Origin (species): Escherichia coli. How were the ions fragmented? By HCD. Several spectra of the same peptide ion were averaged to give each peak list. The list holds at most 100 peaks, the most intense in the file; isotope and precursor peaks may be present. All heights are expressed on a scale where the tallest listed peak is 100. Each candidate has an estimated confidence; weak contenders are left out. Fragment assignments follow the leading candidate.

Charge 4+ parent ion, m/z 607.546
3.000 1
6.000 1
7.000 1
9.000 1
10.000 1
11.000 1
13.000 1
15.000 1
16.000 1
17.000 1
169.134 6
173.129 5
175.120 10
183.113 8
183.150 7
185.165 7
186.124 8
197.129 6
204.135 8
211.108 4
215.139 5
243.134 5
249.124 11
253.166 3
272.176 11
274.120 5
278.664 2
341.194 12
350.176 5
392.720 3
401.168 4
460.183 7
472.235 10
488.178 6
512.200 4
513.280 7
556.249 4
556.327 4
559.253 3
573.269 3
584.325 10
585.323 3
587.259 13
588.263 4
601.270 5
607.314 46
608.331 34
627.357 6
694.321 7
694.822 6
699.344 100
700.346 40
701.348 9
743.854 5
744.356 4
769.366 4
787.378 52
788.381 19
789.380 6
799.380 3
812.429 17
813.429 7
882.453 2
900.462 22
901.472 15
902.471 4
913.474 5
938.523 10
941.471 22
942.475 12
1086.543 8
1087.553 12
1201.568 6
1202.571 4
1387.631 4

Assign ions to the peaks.
186.124	y2-H2O
204.135	y2
215.139	int. IE-CO
243.134	int. IE
253.166	b2-NH3
341.194	y3
350.176	b7++
401.168	int. VGED
472.235	y4
488.178	int. GEDW
513.280	b5
587.259	y5
588.263	y5 13C
694.321	y12++
694.822	y12++ 13C
699.344	b7
700.346	b7 13C
701.348	b7 13C2
743.854	y13++
744.356	y13++ 13C
769.366	y7-H2O
787.378	y7
788.381	y7 13C
789.380	y7 13C2
812.429	b8
813.429	b8 13C
882.453	y8-H2O
900.462	y8
901.472	y8 13C
902.471	y8 13C2
913.474	a9
941.471	b9
942.475	b9 13C
1086.543	y9
1201.568	y10
1202.571	y10 13C
1387.631	y12

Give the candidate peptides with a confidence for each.
LRDAGADIEVGEDWISLDMHGK, 99%

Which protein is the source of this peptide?
UDP-N-acetylglucosamine 1-carboxyvinyltransferase (murA, P0A749), residues 266 to 287.

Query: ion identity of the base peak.
The annotation at m/z 699.344 is b7, which stands for the first 7 residues (LRDAGAD), charge 1+.

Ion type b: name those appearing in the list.
b5, b7, b8 and b9.